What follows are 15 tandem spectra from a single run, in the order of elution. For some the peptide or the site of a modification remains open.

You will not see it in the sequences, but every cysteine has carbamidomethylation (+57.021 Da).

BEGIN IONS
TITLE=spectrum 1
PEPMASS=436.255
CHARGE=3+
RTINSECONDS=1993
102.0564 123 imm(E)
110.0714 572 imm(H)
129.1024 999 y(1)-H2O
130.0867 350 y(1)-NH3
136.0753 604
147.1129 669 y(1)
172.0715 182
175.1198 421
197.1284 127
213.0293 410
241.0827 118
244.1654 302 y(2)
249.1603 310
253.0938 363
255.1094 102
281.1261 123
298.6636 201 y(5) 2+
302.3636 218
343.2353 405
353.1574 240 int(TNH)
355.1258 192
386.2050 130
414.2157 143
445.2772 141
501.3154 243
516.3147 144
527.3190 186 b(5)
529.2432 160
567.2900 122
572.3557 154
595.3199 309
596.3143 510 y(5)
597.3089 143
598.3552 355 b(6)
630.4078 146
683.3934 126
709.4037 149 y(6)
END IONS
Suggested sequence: KIVGEAITNHPK [probable, 90%]
Elemental formula: C58H99N17O17 | Explained intensity: 46% | Protein: Potassium-activated aldehyde dehydrogenase, mitochondrial (ALD4, P46367) | Residues: 249-260 | Protein's organism: Saccharomyces cerevisiae | Order taken from the database: K1-E5, T8-H10

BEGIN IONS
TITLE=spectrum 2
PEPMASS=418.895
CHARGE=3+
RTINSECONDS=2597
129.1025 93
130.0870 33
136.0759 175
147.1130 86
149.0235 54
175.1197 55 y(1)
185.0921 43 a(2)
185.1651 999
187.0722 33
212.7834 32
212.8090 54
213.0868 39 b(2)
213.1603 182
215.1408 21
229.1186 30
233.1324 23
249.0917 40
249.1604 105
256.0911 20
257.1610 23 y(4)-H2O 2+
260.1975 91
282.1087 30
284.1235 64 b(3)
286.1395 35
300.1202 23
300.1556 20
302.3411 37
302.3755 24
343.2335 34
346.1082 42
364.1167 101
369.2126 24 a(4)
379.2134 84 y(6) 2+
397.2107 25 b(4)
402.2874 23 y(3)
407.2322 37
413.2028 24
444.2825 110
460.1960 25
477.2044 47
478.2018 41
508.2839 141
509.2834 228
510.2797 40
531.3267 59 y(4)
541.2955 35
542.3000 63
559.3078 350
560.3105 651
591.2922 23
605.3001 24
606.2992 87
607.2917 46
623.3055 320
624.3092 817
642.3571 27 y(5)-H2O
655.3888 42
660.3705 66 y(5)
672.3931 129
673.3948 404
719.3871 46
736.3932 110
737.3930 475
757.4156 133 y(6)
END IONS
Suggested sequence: PDALTPEEVKR [probable, 90%]
Elemental formula: C54H91N15O19 | Explained intensity: 9% | Protein: C-1-tetrahydrofolate synthase, mitochondrial (MIS1, P09440) | Residues: 536-546 | Protein's organism: Saccharomyces cerevisiae | Order taken from the database: P1-D2, V9-K10

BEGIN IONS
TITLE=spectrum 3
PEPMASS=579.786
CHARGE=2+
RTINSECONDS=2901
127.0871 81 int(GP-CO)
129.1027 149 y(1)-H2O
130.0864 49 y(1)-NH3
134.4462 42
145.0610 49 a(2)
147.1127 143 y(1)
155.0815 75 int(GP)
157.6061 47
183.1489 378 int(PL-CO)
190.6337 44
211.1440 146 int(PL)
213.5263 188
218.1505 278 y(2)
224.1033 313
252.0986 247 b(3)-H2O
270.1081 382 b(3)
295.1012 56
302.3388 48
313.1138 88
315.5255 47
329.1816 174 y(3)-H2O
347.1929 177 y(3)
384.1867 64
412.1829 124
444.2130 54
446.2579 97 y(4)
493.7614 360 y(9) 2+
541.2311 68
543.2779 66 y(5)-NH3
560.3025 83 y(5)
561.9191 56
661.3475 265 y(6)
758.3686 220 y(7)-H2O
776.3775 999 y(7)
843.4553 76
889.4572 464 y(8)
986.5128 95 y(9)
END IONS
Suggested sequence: DGPLS[Formyl]TNVEAK [probable, 85%]; or something unlisted [outside chance, 15%]
Elemental formula: C48H79N13O20 | Explained intensity: 79% | Protein: Non-selective voltage-gated ion channel 1 (POR1, P04840) | Residues: 51-61 | Protein's organism: Saccharomyces cerevisiae | Order taken from the database: D1-G2

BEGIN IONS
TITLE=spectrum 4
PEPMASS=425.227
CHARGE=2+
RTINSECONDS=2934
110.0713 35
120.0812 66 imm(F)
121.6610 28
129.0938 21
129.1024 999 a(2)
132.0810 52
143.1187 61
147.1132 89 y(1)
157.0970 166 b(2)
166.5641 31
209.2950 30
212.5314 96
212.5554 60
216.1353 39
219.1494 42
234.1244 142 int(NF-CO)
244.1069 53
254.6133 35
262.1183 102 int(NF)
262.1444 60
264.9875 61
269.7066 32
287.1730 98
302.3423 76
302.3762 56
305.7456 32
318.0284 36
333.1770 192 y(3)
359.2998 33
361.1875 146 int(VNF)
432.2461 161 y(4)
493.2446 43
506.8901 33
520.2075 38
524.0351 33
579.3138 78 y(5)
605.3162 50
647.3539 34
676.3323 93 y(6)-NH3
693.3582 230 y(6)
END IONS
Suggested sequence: GVNFVAS[Formyl]K [probable, 90%]
Elemental formula: C38H60N10O12 | Explained intensity: 65% | Protein: Malate dehydrogenase, mitochondrial (MDH1, P17505) | Residues: 327-334 | Protein's organism: Saccharomyces cerevisiae | Order taken from the database: G1-V2, A6-S7

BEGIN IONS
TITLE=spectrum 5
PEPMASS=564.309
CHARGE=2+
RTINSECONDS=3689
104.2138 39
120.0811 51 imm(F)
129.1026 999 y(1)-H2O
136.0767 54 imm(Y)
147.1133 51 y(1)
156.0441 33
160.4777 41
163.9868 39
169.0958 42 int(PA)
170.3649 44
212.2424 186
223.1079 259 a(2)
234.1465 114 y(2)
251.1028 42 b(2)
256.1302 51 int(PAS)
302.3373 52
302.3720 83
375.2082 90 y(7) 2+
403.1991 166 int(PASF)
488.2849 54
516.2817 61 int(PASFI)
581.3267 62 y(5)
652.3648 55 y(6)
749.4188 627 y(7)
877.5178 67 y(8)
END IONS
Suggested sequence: SYKPASFISK [secure, 99%]
Elemental formula: C53H82N12O15 | Explained intensity: 83% | Protein: Dolichyl-phosphate-mannose--protein mannosyltransferase 1 (PMT1, P33775) | Residues: 527-536 | Protein's organism: Saccharomyces cerevisiae | Order taken from the database: S1-Y2, S6-I8

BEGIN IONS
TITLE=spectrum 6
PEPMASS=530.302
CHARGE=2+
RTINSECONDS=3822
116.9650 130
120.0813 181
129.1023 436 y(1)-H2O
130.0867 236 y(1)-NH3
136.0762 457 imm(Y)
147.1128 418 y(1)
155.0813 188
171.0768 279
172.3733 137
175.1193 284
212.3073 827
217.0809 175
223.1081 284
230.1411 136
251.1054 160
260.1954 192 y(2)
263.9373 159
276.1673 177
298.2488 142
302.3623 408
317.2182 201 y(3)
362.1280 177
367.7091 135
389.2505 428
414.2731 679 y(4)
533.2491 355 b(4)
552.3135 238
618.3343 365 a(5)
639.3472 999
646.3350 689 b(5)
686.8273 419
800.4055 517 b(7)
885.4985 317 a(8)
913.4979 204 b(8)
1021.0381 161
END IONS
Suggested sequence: [Formyl]-RGQYIPGLK [favoured, 65%]; or something unlisted [outside chance, 35%]

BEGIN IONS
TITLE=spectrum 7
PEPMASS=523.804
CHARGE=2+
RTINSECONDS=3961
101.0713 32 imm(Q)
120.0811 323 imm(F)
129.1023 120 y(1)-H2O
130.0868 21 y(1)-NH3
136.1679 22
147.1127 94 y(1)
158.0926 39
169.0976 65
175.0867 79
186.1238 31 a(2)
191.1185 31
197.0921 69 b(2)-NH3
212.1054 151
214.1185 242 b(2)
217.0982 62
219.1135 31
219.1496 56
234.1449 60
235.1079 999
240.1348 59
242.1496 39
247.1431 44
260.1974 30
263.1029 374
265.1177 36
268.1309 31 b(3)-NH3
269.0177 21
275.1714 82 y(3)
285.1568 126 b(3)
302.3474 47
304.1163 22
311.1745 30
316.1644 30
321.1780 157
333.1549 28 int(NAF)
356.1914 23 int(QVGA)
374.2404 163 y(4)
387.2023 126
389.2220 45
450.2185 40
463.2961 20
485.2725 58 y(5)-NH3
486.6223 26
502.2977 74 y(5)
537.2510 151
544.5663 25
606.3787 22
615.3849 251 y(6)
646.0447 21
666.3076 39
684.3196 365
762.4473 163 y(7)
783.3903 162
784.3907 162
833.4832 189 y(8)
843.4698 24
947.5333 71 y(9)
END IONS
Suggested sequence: VNAFLQVGAK [secure, 99%]
Elemental formula: C48H79N13O13 | Explained intensity: 37% | Protein: Non-selective voltage-gated ion channel 1 (POR1, P04840) | Residues: 196-205 | Protein's organism: Saccharomyces cerevisiae | Order taken from the database: G8-A9

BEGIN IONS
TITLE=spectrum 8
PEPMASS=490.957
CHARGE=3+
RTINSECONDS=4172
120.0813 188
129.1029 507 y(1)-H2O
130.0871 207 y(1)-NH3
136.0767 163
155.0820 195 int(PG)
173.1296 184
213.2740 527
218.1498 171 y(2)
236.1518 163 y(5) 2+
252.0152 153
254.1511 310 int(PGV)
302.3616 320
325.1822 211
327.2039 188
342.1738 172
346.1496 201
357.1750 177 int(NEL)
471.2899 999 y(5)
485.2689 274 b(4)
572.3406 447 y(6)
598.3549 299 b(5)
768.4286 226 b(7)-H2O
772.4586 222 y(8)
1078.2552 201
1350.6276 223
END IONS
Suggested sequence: KNELITSLTPGVAK [probable, 90%]
Elemental formula: C65H115N17O21 | Explained intensity: 61% | Protein: Non-selective voltage-gated ion channel 1 (POR1, P04840) | Residues: 95-108 | Protein's organism: Saccharomyces cerevisiae | Order taken from the database: K1-L4, S7-L8, P10-V12, A13-K14

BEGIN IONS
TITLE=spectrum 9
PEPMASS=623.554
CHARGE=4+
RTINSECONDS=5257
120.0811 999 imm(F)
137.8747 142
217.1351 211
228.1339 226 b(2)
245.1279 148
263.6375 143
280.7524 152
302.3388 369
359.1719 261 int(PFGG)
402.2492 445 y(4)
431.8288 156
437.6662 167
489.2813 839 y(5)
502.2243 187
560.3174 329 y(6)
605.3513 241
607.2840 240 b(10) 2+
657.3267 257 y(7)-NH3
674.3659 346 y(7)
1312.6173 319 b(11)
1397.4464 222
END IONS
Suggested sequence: INTYNDFHHAVPFGGFNASGLGR [probable, 90%]
Elemental formula: C113H159N33O32 | Explained intensity: 67% | Protein: Potassium-activated aldehyde dehydrogenase, mitochondrial (ALD4, P46367) | Residues: 475-497 | Protein's organism: Saccharomyces cerevisiae | Order taken from the database: I1-N2, T3-A10, P12-F16, G20-R23

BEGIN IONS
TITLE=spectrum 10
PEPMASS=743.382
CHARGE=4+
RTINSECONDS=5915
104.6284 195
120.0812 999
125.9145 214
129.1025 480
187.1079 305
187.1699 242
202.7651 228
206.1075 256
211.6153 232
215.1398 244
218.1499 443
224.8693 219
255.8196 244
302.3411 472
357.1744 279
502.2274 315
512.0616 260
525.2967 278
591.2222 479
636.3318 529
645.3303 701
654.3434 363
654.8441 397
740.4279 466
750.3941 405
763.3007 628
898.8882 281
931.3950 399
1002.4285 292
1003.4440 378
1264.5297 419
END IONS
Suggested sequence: unassigned

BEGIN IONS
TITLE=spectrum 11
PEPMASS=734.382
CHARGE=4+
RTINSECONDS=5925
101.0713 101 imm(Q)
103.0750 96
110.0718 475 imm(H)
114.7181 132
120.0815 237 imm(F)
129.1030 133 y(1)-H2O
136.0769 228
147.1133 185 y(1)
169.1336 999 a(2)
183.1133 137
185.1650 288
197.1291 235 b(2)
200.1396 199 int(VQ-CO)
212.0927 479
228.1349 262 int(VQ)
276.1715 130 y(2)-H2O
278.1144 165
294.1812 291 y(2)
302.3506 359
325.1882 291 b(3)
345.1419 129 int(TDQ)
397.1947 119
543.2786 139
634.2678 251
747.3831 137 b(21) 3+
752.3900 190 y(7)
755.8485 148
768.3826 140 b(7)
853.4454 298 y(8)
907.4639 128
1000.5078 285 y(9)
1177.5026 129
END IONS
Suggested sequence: PVQVTDQVLADKDFGALHFTGSTNVFK [probable, 90%]
Elemental formula: C133H204N34O41 | Explained intensity: 63% | Protein: Delta-1-pyrroline-5-carboxylate dehydrogenase, mitochondrial (PUT2, P07275) | Residues: 267-293 | Protein's organism: Saccharomyces cerevisiae | Order taken from the database: P1-V2, V4-Q7, V8-H18, S22-V25

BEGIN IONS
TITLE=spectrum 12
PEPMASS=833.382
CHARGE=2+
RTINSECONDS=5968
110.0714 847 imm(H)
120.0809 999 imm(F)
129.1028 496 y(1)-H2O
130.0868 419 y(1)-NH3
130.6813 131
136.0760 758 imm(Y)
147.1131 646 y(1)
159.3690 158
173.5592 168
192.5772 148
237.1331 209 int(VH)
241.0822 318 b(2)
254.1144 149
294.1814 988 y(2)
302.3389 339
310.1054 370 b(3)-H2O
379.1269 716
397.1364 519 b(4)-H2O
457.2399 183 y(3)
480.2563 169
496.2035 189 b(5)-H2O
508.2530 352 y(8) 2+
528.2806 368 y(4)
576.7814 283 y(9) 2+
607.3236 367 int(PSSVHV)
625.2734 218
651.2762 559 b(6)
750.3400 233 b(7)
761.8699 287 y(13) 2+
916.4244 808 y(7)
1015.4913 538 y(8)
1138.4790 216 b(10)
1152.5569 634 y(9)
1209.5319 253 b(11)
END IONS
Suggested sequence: [Formyl]-DPSSVHVSWDAYFK [probable, 90%]
Elemental formula: C77H104N18O24 | Explained intensity: 84% | Protein: 2-oxoglutarate dehydrogenase, mitochondrial (KGD1, P20967) | Residues: 63-76 | Protein's organism: Saccharomyces cerevisiae | Order taken from the database: S3-V5, S8-D10

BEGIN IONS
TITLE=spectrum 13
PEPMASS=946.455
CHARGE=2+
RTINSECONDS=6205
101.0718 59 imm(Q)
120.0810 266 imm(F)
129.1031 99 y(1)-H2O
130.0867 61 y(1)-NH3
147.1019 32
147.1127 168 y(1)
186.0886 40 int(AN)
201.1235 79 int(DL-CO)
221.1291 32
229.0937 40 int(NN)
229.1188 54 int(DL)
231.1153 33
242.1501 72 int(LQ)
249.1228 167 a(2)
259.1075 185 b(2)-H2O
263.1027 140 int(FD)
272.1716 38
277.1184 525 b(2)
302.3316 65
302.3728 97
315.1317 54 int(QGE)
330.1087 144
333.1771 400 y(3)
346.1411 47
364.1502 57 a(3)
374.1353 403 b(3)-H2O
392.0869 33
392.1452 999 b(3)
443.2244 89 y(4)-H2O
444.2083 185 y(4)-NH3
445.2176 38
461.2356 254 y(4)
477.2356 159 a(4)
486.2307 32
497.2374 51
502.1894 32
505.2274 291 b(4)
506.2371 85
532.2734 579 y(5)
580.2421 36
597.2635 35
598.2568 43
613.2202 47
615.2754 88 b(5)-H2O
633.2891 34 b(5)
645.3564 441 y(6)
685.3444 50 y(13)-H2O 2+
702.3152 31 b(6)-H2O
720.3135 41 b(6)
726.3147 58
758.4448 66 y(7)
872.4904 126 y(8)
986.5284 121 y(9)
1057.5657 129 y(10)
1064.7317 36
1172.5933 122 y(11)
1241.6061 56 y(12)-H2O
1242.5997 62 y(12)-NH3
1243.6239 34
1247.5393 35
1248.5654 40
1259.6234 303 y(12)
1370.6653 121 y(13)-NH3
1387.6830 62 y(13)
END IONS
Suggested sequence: [Formyl]-TFDLQSDANNILAQGEK [favoured, 65%]; or T[Formyl]FDLQSDANNILAQGEK [outside chance, 20%]; or something unlisted [outside chance, 15%]
Same sequence; the site is what is uncertain.
Protein: Mitochondrial import receptor subunit TOM22 (TOM22, P49334) | Residues: 129-145 | Protein's organism: Saccharomyces cerevisiae

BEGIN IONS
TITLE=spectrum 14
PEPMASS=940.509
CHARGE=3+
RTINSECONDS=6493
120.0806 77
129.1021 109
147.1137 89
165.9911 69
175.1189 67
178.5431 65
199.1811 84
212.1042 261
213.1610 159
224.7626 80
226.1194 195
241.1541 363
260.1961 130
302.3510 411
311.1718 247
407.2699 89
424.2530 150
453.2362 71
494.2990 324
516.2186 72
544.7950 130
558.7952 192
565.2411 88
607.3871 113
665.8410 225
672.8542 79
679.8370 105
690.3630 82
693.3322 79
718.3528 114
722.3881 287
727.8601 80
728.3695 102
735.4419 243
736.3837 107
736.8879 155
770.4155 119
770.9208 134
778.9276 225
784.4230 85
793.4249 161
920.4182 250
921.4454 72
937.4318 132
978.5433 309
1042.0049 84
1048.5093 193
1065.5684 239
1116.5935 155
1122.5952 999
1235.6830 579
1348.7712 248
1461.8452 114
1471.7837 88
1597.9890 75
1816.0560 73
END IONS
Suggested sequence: none found

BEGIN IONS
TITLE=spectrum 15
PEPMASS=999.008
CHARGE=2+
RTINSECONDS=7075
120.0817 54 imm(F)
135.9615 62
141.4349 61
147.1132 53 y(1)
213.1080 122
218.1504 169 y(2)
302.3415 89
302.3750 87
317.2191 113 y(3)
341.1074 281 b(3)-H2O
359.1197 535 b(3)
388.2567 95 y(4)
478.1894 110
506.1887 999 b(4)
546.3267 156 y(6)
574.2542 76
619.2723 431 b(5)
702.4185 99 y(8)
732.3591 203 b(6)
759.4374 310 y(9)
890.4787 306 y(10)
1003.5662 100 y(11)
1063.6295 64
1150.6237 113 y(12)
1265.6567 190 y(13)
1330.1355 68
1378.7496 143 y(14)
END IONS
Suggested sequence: [Formyl]-ESNFLIDFLMGGVSAAVAK [probable, 90%]
Elemental formula: C90H141N21O28S | Explained intensity: 85% | Protein: ADP,ATP carrier protein 2 (PET9, P18239) | Residues: 20-38 | Protein's organism: Saccharomyces cerevisiae | Order taken from the database: E1-N3, G12-V13, S14-A15

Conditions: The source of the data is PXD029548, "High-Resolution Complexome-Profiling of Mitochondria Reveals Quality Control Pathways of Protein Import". This one is from Saccharomyces cerevisiae. The enzyme used for digestion was trypsin. Run on Orbitrap Exploris 480.